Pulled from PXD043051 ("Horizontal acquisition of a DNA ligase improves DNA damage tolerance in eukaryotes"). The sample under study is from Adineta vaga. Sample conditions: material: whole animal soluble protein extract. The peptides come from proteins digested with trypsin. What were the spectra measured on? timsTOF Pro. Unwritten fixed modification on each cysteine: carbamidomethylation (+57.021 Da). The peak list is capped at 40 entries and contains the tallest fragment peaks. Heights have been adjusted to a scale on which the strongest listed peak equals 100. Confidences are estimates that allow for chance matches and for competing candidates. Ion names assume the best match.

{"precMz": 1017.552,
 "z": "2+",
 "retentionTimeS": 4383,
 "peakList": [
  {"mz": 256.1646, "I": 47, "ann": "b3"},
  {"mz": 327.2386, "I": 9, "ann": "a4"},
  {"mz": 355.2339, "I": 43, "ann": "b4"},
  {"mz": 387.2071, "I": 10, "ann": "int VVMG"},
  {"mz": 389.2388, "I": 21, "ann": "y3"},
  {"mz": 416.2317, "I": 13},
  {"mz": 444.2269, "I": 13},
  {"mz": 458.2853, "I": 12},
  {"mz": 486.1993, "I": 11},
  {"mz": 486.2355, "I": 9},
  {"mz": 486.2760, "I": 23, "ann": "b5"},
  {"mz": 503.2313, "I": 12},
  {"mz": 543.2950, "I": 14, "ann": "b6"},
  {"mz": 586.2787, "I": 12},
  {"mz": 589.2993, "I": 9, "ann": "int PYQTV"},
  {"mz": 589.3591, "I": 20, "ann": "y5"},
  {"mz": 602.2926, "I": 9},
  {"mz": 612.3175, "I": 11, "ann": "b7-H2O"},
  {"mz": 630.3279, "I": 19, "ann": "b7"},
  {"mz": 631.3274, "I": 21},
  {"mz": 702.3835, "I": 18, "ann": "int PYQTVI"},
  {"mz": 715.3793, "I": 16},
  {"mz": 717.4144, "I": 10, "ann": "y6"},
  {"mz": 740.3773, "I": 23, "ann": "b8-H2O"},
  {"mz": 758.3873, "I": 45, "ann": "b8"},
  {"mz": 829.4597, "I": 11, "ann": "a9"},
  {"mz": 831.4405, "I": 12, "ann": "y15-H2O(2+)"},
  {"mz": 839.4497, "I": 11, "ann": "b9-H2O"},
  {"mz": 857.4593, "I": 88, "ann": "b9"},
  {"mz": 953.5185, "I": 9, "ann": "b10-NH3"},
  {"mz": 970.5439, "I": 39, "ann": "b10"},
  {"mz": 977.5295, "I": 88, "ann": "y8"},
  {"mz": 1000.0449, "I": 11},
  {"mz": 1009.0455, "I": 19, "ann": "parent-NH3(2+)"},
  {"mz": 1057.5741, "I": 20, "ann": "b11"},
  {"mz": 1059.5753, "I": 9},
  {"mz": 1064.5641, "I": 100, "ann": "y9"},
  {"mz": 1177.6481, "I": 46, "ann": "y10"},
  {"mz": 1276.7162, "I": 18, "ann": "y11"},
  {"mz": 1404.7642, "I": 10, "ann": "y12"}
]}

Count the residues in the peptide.
Peptide length = 19 residues.

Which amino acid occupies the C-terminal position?
Lysine, K.

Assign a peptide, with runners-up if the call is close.
GVVVMGSQVLSPYQTVIEK (99%)

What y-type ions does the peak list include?
y3, y5, y6, y8, y9, y10, y11 and y12.